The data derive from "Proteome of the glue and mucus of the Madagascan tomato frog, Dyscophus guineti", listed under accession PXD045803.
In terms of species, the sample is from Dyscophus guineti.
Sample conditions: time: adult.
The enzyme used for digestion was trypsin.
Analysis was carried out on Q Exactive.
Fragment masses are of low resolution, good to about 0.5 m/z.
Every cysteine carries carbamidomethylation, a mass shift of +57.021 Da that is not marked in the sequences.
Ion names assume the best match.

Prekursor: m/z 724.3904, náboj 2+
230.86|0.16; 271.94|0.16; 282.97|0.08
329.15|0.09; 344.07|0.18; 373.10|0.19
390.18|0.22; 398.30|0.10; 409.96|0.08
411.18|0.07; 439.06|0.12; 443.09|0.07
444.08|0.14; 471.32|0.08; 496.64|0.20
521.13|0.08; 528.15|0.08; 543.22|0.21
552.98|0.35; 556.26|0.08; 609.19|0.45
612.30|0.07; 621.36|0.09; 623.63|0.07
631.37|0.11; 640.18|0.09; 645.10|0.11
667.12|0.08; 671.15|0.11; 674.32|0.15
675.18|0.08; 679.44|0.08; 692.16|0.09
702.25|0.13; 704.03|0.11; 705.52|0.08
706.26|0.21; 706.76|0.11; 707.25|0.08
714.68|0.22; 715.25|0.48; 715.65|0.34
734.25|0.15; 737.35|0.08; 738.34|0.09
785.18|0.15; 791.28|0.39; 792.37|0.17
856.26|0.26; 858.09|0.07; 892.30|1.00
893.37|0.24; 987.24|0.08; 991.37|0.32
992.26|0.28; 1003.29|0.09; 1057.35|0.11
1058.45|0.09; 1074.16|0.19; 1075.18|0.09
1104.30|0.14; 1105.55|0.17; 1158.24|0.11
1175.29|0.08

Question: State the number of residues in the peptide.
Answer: The peptide has 13 residues.

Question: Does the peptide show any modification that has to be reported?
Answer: No modifications to list.

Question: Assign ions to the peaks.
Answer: 892.30 is y8, 715.25 is p-18^2, 609.19 is y11^2, 791.28 is y7, 552.98 is y10^2, 991.37 is y9, 893.37 is y8 isotope, 390.18 is y3, 373.10 is y3-17, 344.07 is b3, 792.37 is y7 isotope, 230.86 is b2, 734.25 is y6, 439.06 is b4-18, 528.15 is a5, 556.26 is b5

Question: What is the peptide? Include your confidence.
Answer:
* TELLVTGTKDNTR (almost certain)